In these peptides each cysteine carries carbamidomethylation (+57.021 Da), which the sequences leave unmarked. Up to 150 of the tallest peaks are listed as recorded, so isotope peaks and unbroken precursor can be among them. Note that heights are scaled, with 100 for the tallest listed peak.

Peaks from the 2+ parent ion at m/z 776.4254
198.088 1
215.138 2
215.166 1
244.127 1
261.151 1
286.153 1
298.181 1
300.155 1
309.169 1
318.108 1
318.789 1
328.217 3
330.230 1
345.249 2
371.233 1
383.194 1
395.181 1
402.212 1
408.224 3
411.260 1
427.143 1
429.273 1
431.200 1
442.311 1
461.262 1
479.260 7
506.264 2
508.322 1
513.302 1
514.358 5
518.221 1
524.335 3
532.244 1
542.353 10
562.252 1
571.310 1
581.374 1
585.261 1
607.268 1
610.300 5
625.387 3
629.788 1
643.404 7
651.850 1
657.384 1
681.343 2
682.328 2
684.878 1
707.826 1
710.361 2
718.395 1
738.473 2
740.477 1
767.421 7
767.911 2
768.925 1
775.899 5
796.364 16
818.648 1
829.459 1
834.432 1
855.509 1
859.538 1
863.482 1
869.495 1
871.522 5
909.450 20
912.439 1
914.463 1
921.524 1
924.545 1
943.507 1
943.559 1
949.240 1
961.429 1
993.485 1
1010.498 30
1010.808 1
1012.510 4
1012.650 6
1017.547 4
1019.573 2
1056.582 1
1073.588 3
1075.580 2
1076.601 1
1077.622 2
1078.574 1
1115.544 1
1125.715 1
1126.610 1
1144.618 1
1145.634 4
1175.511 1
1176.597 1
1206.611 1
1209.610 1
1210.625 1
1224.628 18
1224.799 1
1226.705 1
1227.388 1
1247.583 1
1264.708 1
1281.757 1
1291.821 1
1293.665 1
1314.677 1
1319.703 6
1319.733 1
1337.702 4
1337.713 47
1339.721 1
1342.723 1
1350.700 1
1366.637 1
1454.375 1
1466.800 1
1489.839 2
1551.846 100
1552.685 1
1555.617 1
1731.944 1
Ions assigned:
215.138	b2
244.127	y2-17
300.155	internal LDA
408.224	y3
411.260	internal LK(+86.04)T-18
429.273	internal LK(+86.04)T
479.260	y4
514.358	a4
542.353	b4
610.300	y5
625.387	b5-18
643.404	b5
681.343	y6
738.473	b6-18
767.421	precursor-18^2+
767.911	precursor-17^2+
796.364	y7
909.450	y8
924.545	b8-18
1010.498	y9
1073.588	b9
1126.610	b10-18
1144.618	b10
1206.611	y10-18
1224.628	y10
1319.703	y11-18
1337.713	y11
1551.846	precursor
Candidate: TILK(+86.04)TLDAMAFNK, probability 90%
Precursor mass error: -1.0 ppm; Intensity explained: 72%; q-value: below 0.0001; Taxon: Mus musculus; Precursor neutral mass: 1550.836 Da; Residues the ladder does not order: T1-I2, F11-K13

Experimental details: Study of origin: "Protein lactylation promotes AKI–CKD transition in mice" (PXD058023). The origin of the sample is Mus musculus. The digestion used trypsin. MS/MS acquired on timsTOF Pro. Fragment peaks have been charge-reduced to 1+ wherever their charge could be determined.